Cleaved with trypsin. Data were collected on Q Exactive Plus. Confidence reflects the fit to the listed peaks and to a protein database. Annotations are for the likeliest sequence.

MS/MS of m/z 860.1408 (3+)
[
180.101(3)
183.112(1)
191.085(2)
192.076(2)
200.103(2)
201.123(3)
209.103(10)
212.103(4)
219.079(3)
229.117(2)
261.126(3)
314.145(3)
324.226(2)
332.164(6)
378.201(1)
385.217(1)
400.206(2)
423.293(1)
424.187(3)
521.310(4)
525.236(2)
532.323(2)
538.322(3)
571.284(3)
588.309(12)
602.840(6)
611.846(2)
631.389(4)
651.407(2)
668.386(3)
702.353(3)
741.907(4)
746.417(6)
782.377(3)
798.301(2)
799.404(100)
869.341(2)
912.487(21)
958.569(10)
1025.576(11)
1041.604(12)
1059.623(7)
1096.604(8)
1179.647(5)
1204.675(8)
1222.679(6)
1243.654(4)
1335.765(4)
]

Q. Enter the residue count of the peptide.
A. It contains 23 residues.

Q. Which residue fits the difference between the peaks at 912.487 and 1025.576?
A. They sit 113.089 apart, and that matches leucine or isoleucine (L/I) (residue mass 113.084).

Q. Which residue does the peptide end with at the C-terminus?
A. Arginine, i.e. R.

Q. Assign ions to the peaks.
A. y5 = 588.31, y6 +N = 702.35, y7 +P = 799.40, y7(2+) = 400.21, y8 +I = 912.49, y9 +L = 1025.58, y10 +A = 1096.60, y11 +M[Oxidation] = 1243.65, b2 +AH = 209.10, b5 +PLL = 532.32, b6 +V = 631.39, b7 +D = 746.42, b9 +IV = 958.57, b10 +T = 1059.62, b11 +Y = 1222.68, b11(2+) = 611.85, b12 +L = 1335.77, b12(2+) = 668.39, b13(2+) +M[Oxidation] = 741.91, y5-NH3 = 571.28, y7-NH3 = 782.38, y11-CH4SO = 1179.65, b10-H2O = 1041.60, b10-H2O(2+) = 521.31, b11-H2O = 1204.68, b11-H2O(2+) = 602.84, int. VT-H2O = 183.11, int. M[Oxidation]A-CO = 191.09, int. VT = 201.12, int. PN = 212.10, int. M[Oxidation]A = 219.08, int. DI = 229.12, int. LM[Oxidation] = 261.13, int. PLL = 324.23, int. LM[Oxidation]A = 332.16, int. TYL = 378.20, int. PLLV = 423.29, int. YLM[Oxidation] = 424.19, int. TYLM[Oxidation] = 525.24, int. PLLVD = 538.32, int. PLLVDI = 651.41

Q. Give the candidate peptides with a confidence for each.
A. AHPLLVDIVTYLM[Oxidation]ALIPNPSTQR
Estimated confidence: near certain, 99%
Close rivals: none

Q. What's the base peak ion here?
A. For m/z 799.404, the assignment is y7: the last 7 residues (PNPSTQR), charge 1+.